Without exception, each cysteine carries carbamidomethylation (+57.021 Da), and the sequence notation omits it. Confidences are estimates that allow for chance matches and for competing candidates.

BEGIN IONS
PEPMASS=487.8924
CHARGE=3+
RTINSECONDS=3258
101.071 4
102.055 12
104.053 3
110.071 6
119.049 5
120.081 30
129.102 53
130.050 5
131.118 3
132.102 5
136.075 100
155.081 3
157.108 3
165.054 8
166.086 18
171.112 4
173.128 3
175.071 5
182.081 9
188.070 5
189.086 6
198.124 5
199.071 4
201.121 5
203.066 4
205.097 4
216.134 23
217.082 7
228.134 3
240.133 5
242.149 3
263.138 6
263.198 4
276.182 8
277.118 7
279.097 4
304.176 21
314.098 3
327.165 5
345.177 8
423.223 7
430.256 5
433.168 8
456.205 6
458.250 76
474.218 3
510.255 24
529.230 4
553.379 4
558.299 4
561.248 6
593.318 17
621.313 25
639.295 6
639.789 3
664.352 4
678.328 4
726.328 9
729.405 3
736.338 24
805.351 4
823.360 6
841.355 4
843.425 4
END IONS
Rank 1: RFPGYDSESKEF (0.99)
Modified residues: none
Intensity explained: 71%
Protein match: Large ribosomal subunit protein uL18 (RPL5, P46777)
Observed mass: 1460.655 Da
Stretches of unproven order: R1-F2, P3-G4, K10-E11
Fragment ions: immonium E 102.06, immonium F 120.08, immonium Y 136.08, int. PG 155.08, y1 166.09, int. DS-CO 175.07, int. SE-CO 189.09, int. SK-H2O 198.12, int. SE-H2O 199.07, int. DS 203.07, int. SK 216.13, int. SE 217.08, a2 276.18, y2-H2O 277.12, int. YD 279.10, b2 304.18, int. ESK-H2O 327.17, int. ESK 345.18, y3 423.22, a4 430.26, int. PGYD 433.17, b4 458.25, int. ESKE 474.22, y4 510.26, a5 593.32, b5 621.31, y5 639.30, b11-H2O++ 639.79, y6 726.33, b6 736.34, y7 841.36

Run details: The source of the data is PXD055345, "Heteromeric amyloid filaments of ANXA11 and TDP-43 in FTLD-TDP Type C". This sample is of Homo sapiens origin. Sample conditions: material: prefrontal cortex, sarkosyl-insoluble filament extract; clinical group: FTLD-TDP type C; extract: sarkosyl-insoluble, chymotrypsin digest; fraction: 2. Digest: chymotrypsin. Note that the data were acquired on Q Exactive Plus with HCD fragmentation.